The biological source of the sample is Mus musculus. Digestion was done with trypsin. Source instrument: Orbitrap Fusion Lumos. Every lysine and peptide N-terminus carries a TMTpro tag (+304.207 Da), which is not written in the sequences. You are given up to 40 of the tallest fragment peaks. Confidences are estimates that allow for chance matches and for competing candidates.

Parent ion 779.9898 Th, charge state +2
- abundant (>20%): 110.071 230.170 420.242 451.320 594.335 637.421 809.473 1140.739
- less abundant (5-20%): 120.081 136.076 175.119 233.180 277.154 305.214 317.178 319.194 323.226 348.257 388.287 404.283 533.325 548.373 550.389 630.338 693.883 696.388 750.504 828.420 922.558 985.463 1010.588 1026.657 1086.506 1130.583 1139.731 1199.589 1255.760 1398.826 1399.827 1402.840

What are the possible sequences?
N(deam)LYIISVK [99%]

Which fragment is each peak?
y1 (451.320) | y2 (550.389) | y3 (637.421) | y4 (750.504) | y6 (1026.657) | y7 (1139.731) | b1 (420.242) | b2 (533.325) | b3 (696.388) | b4 (809.473) | b5 (922.558) | LY internal (277.154) | immonium Y (136.076) | cleaved tag (305.214)

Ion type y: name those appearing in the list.
y1, y2, y3, y4, y6 and y7.

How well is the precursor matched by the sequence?
Calculated m/z: 779.9886; error: +1.5 ppm.

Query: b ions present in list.
b1, b2, b3, b4 and b5.